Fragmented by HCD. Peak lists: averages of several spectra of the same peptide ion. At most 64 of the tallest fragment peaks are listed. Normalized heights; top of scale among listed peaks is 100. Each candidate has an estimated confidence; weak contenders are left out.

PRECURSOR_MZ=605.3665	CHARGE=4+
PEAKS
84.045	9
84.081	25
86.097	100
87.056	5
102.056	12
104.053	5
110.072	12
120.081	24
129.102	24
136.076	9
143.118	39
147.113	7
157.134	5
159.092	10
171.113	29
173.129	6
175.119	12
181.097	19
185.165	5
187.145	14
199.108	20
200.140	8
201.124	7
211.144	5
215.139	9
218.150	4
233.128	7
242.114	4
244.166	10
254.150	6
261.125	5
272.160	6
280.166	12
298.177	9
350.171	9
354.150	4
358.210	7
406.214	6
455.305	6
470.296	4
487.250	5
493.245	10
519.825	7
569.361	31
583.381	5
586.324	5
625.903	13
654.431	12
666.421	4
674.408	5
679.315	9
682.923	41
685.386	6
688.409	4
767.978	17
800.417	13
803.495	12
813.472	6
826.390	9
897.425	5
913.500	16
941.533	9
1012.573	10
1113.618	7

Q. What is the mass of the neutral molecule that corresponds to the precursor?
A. In daltons, 2417.437, from (m/z − 1.00728) × 4.

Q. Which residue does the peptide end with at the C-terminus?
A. R = arginine.

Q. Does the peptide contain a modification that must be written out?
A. None to report.

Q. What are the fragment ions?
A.
175.12  y1 +R
654.43  y6
455.31  y8 2+ +RV
519.83  y9 2+ +E
569.36  y10 2+ +V
625.90  y11 2+ +I
682.92  y12 2+ +N
767.98  y14 2+ +GI
803.50  y15 2+ +A
470.30  b4
583.38  b5 +L
813.47  b7 +TE
941.53  b9 +AG
674.41  y12-NH3 2+
211.14  b2-NH3
666.42  b6-H2O
84.05  imm E-H2O
84.08  imm K-NH3
86.10  imm L/I
87.06  imm N
102.06  imm E

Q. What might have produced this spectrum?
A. KVEILTEAGINIVERVPLIVGR (0.99)

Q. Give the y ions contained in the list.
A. y1, y6, y8, y9, y10, y11, y12, y14 and y15.

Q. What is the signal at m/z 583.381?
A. m/z 583.381, ion b5, the first 5 residues (KVEIL), charge 1+.

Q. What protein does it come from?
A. GTP cyclohydrolase-2 (ribA, P0A7I7), residues 154 to 175.

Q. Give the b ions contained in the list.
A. b4, b5, b7 and b9.